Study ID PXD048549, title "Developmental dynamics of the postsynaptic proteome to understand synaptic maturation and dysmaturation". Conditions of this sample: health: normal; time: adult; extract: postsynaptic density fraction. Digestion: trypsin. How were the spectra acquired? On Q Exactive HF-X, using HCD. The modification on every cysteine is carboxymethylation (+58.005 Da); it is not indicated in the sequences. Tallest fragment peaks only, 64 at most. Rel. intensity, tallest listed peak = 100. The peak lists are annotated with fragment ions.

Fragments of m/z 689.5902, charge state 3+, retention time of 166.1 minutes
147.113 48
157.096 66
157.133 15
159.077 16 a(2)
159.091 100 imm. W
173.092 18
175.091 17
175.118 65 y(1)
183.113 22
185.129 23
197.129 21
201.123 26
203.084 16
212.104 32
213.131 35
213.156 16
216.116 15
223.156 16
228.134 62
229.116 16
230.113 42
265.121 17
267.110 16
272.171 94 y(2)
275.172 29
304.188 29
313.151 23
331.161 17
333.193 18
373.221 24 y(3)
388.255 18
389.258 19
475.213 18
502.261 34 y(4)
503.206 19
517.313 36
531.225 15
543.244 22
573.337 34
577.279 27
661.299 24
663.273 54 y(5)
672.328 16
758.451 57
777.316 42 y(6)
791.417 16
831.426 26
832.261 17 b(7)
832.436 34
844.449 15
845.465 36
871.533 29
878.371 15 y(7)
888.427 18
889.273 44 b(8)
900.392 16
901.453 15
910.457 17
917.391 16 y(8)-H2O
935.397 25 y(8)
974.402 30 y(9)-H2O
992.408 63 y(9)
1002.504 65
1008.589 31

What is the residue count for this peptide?
It has 18 residues.

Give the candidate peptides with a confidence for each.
{"GECHCSVGWGGTNCETPR": "99%"}